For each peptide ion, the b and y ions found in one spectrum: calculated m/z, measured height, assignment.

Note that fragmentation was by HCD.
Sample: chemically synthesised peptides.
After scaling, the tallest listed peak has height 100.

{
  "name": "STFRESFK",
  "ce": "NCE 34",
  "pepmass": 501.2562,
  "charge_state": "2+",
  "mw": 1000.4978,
  "mz": [147.113,189.087,294.181,311.153,354.669,381.213,407.216,457.740,492.257,510.256,621.299,666.357,708.331,813.425,855.400,914.473],
  "intensity": [100,20,20,1,2,14,8,23,43,6,27,12,76,55,51,9],
  "assignment": ["y1","b2","y2","b5++","b6++","y3","y6++","y7++","b4","y4","b5","y5","b6","y6","b7","y7"]
}

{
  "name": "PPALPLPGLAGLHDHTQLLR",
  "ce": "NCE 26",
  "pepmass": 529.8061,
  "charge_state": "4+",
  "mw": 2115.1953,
  "mz": [175.119,266.150,379.234,397.219,401.287,420.898,441.743,458.593,476.287,509.951,529.960,566.815,589.371,595.325,630.393,630.844,673.721,687.386,715.897,743.445,764.423,767.452,856.529,869.492,882.479,1019.538],
  "intensity": [2,1,43,2,1,6,1,3,12,100,4,3,55,31,2,38,1,9,35,20,67,3,5,1,2,2],
  "assignment": ["y1","b3","b4","y10+++","y3","y11+++","y7++","y12+++","b5","y14+++","b16+++","y9++","b6","y10++","y5","y11++","y19+++","y12++","y13++","b8","y14++","y6","b9","y16++","y7","y8"]
}

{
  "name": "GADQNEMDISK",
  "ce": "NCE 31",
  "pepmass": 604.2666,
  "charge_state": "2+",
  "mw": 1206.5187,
  "mz": [129.066,147.113,234.145,244.093,347.229,372.151,462.256,482.724,540.237,593.296,615.237,722.339,836.382,964.440,1079.467],
  "intensity": [41,28,91,80,37,6,48,2,2,63,3,52,100,15,23],
  "assignment": ["b2","y1","y2","b3","y3","b4","y4","y8++","y9++","y5","b6","y6","y7","y8","y9"]
}

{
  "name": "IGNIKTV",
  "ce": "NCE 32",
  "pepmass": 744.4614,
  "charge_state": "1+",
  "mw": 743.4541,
  "mz": [171.113,219.134,285.156,347.229,398.240,460.313,526.335,574.356,627.382,631.377],
  "intensity": [5,3,100,30,25,4,8,2,23,3],
  "assignment": ["b2","y2","b3","y3","b4","y4","b5","y5","b6","y6"]
}

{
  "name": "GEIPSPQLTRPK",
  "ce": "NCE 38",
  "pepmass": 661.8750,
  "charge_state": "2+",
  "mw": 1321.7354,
  "mz": [147.113,187.071,244.166,300.155,371.732,397.208,400.267,420.259,463.775,501.314,512.301,568.843,614.398,742.457,839.510,926.542,1023.595,1136.679],
  "intensity": [6,34,8,5,4,2,5,84,13,16,16,2,31,18,56,24,100,2],
  "assignment": ["y1","b2","y2","b3","y6++","b4","y3","y7++","y8++","y4","y9++","y10++","y5","y6","y7","y8","y9","y10"]
}

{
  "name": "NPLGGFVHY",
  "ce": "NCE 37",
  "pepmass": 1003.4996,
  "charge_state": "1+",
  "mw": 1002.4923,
  "mz": [182.081,212.103,319.140,325.187,382.208,418.208,439.230,565.277,586.298,622.298,679.320,685.367,889.457],
  "intensity": [4,18,100,32,7,14,14,2,20,3,10,6,4],
  "assignment": ["y1","b2","y2","b3","b4","y3","b5","y4","b6","y5","y6","b7","y8"]
}

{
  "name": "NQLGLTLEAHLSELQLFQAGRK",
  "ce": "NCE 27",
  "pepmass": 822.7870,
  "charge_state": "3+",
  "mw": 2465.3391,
  "mz": [147.113,243.109,356.193,413.214,431.272,526.298,559.331,627.346,638.854,695.396,706.399,763.926,799.444,819.484,824.439,863.965,920.507,947.542,971.031,1018.544,1027.573,1056.084,1112.626,1189.669,1190.653,1276.701,1277.685,1389.785,1526.844],
  "intensity": [2,52,22,7,4,3,3,2,2,2,7,6,12,7,2,12,19,3,37,2,17,100,71,2,2,9,4,4,2],
  "assignment": ["y1","b2","b3","b4","y4","b5","y5","b6","y11++","y12++","y6","y13++","y14++","y7","b15++","y15++","y16++","y8","y17++","b18++","y18++","y19++","y20++","y10","b11","y11","b12","y12","y13"]
}

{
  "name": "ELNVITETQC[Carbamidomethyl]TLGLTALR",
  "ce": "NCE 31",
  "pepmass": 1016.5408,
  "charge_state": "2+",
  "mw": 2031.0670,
  "mz": [175.119,243.134,288.203,357.177,359.240,456.245,460.288,569.329,573.372,630.393,670.377,743.477,799.420,844.525,900.467,1004.556,1132.614,1233.662,1362.705,1463.752,1576.836,1675.905,1789.948],
  "intensity": [20,20,10,99,17,61,30,11,10,40,3,13,3,17,2,36,27,56,35,100,49,5,2],
  "assignment": ["y1","b2","y2","b3","y3","b4","y4","b5","y5","y6","b6","y7","b7","y8","b8","y9","y10","y11","y12","y13","y14","y15","y16"]
}

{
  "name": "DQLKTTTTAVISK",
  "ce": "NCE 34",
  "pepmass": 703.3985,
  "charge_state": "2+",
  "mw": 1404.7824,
  "mz": [147.113,234.145,244.093,347.229,357.177,445.235,446.297,480.753,485.272,517.334,525.314,530.288,581.856,586.320,618.382,645.885,687.367,719.430,788.415,820.477,889.463,921.525,960.500,1049.620,1059.568,1162.704,1172.652],
  "intensity": [17,53,100,28,18,3,7,4,5,3,9,3,6,8,4,4,4,7,1,13,2,34,11,17,9,5,2],
  "assignment": ["y1","y2","b2","y3","b3","b8++","y4","b9++","b4","y5","y10++","b10++","y11++","b5","y6","y12++","b6","y7","b7","y8","b8","y9","b9","y10","b10","y11","b11"]
}